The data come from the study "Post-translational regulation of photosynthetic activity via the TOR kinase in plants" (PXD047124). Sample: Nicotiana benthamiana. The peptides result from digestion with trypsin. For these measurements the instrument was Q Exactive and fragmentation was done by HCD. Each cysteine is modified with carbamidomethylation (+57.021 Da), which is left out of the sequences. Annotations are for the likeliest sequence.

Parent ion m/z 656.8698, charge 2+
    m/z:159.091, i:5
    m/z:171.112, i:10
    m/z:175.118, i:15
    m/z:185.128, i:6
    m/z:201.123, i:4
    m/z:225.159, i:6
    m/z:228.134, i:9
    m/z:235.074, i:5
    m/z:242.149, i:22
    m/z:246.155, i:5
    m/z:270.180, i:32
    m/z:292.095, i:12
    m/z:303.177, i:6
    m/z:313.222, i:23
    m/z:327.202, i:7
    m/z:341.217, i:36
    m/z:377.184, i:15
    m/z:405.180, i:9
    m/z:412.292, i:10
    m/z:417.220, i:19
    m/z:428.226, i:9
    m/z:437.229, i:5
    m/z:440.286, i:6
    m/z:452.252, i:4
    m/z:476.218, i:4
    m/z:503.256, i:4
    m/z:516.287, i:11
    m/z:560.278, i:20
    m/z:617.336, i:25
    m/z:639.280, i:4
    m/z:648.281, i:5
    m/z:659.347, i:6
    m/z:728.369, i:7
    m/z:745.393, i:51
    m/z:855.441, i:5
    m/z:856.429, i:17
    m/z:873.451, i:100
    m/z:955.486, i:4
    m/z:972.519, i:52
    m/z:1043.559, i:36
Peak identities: y1 (175.118), y2 (303.177), y3 (417.220), y4 (516.287), y5 (617.336), y6 (745.393), y7 (873.451), y7++ (437.229), y8 (972.519), y9 (1043.559), b3 (270.180), b4 (341.217), b5 (440.286), y6-NH3 (728.369), y7-H2O (855.441), y7-NH3 (856.429), y7-H2O++ (428.226), y8-NH3 (955.486), a4 (313.222), a5 (412.292), GL internal (171.112), LA internal (185.128), TV internal (201.123), VQ internal (228.134), GLA internal (242.149)
What it could be:
1. VGLAVQQTVNQR (very high)
Modified residues: none
Molecular formula: C55H97N19O18
Monoisotopic mass: 1311.7259 Da
Explained intensity: 82%
Neutral mass: 1311.725 Da